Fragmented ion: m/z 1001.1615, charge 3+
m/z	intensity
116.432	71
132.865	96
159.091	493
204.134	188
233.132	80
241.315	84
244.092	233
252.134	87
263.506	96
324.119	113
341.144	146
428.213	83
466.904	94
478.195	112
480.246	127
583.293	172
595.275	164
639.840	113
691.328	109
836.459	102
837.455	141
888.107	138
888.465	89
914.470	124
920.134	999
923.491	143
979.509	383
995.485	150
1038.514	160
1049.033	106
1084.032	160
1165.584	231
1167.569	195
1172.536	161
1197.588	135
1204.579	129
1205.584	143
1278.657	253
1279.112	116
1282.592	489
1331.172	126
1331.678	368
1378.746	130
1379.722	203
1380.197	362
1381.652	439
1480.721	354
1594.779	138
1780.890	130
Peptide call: QDPPGIDLASVEWLVVDESDKLFEDGK
Estimated confidence: high
PTMs: none
Elemental formula: C134H205N31O47
Error: +0.8 ppm
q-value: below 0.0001
Species: Homo sapiens
Measured neutral mass: 3000.463 Da
Order taken from the database: Q1-D2, P4-I6, D7-L14, S19-D20, K21-L22, F23-D25, G26-K27
Fragment ions: y25^3 920.134; immonium W 159.091; y11 1282.592; y12 1381.652; y24^2 M+1 1331.678; y13 1480.721; b2 244.092; y25^2 1379.722; y10 1167.569; y2 204.134; y5 595.275; y9 1038.514; precursor-NH3^3 995.485; b3 341.144; b12-NH3 1205.584; y21^2 1197.588; b12-H2O 1204.579; internal-PPGID 480.246; y24^2 1331.172; b3-NH3 324.119; b5-NH3 478.195; y12^2 691.328; y7 836.459; internal-PPG 252.134

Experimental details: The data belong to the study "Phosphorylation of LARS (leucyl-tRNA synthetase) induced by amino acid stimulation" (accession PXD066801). The sample under study is from Homo sapiens. Sample details: strain: HEK293T; material: cells; genotype: overexpression of FLAG-tagged LARS; extract: anti-FLAG affinity purification, in-gel digest of LARS band. The digesting enzyme was trypsin. Data were collected on Orbitrap Eclipse.